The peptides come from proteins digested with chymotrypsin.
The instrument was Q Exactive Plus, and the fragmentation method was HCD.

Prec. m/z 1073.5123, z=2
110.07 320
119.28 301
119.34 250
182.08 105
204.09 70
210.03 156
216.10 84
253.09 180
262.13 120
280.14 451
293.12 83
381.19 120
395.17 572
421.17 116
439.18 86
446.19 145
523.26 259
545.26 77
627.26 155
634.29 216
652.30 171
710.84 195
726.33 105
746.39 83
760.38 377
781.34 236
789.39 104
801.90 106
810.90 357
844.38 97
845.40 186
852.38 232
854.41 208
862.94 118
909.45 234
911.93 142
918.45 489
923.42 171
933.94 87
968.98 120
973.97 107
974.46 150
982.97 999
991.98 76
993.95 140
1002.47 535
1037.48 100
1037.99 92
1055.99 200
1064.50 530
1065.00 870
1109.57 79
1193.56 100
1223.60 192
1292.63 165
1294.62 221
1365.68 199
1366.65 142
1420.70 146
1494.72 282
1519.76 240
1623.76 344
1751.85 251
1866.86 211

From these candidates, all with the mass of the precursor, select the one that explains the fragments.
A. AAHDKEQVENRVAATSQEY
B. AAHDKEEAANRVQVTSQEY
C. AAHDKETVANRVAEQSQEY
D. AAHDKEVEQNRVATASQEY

B - AAHDKEEAANRVQVTSQEY.

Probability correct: 99%
Peak annotations: 982.97 -> b18 2+, 1065.00 -> p-NH3 2+, 395.17 -> b4, 1002.47 -> y17 2+, 1064.50 -> p-H2O 2+, 918.45 -> b17 2+, 280.14 -> b3, 760.38 -> b14 2+, 810.90 -> b15 2+, 1623.76 -> y14, 110.07 -> immonium H, 1494.72 -> y13, 523.26 -> b5, 1751.85 -> y15, 1519.76 -> b14, 781.34 -> b7, 909.45 -> b17-H2O 2+, 852.38 -> b8, 1294.62 -> y11, 634.29 -> b6-H2O, 1866.86 -> y16, 854.41 -> b16 2+, 1365.68 -> y12, 710.84 -> b13 2+, 1223.60 -> y10, 845.40 -> b16-H2O 2+, 253.09 -> int(HD), 652.30 -> b6, 923.42 -> b9, 1292.63 -> b12, 627.26 -> y5, 974.46 -> b18-NH3 2+, 1420.70 -> b13, 446.19 -> int(TSQE), 993.95 -> y17-NH3 2+, 262.13 -> b3-H2O, 381.19 -> int(HDK), 421.17 -> y3-H2O, 973.97 -> b18-H2O 2+, 801.90 -> b15-H2O 2+, 726.33 -> y6, 182.08 -> y1, 1193.56 -> b11, 1037.48 -> b10, 1037.99 -> y18 2+, 933.94 -> y16 2+, 439.18 -> y3, 216.10 -> int(SQ), 293.12 -> y2-H2O, 1109.57 -> y9